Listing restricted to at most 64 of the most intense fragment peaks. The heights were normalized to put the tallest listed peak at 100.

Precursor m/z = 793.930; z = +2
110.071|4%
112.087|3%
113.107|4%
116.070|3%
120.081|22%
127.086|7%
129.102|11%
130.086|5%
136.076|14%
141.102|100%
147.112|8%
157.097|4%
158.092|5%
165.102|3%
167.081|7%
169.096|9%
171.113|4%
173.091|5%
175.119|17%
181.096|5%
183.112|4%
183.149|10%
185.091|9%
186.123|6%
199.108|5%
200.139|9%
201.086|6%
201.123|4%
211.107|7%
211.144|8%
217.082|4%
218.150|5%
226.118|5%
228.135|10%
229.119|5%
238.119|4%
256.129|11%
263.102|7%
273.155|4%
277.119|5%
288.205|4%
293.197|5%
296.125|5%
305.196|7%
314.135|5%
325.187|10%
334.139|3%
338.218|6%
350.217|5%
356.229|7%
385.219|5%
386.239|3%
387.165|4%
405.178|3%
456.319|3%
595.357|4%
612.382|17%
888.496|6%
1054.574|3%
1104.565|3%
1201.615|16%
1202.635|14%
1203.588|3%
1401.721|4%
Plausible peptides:
* K(+57.02)SLPSEFEPINLR [medium, 70%]
* (+57.02)-KSLPSEFEPINLR [very low, 20%]
Positional isomers that this scan does not fully resolve.
Precursor neutral mass: 1585.845 Da
Assigned peaks (best match): 175.12 is y1 | 288.21 is y2 | 612.38 is y5 | 888.50 is y7 | 1104.57 is y9 | 1201.62 is y10 | 1401.72 is y12 | 273.16 is b2 | 386.24 is b3 | 158.09 is y1-17 | 385.22 is y3-17 | 595.36 is y5-17 | 256.13 is b2-17 | 296.13 is int PSE-18 | 314.14 is int PSE | 325.19 is int PIN | 112.09 is immonium R-17 | 120.08 is immonium F

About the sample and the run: The sample was digested using trypsin. Fragmented by HCD.